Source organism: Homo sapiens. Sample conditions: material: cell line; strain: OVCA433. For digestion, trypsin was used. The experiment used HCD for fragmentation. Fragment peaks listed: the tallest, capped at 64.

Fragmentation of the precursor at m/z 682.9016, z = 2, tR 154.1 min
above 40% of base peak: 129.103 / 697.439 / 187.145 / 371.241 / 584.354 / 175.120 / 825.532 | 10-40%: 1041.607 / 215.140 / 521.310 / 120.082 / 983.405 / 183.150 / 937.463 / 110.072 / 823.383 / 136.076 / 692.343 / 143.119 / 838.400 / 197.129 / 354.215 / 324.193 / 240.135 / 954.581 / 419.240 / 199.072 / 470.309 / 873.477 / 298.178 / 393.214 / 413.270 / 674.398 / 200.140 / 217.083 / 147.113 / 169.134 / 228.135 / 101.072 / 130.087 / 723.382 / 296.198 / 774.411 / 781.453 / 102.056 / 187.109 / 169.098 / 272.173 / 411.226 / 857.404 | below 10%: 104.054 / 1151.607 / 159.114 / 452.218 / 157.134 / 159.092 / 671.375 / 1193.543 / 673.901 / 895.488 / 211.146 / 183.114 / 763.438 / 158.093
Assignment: (-17.03)-QLVSEKLNVPVR (99%)
Modified residues: cyclisation to pyroglutamate on the N-terminus | Elemental formula: C61H105N17O18 | Monoisotopic mass: 1363.7823 Da | Precursor mass error: +4.6 ppm | Matched intensity: 51% | Cleavages seen: 8 of 11 | Organism: Homo sapiens
Peak assignments:
  101.07 imm(Q)
  102.06 imm(E)
  158.09 y1-NH3
  159.11 internal VS-CO
  169.10 internal VS-H2O
  175.12 y1
  187.11 internal VS
  197.13 a2
  199.07 internal SE-H2O
  200.14 internal LN-CO
  217.08 internal SE
  228.14 internal LN
  296.20 a3
  324.19 b3
  354.22 y3-NH3
  371.24 y3
  393.21 b4-H2O
  411.23 b4
  413.27 y7++
  470.31 y4
  521.31 y9++
  584.35 y5
  673.90 precursor-H2O++
  674.40 precursor-H2O++ isotope
  697.44 y6
  763.44 b7-H2O
  781.45 b7
  825.53 y7
  895.49 b8
  954.58 y8
  1041.61 y9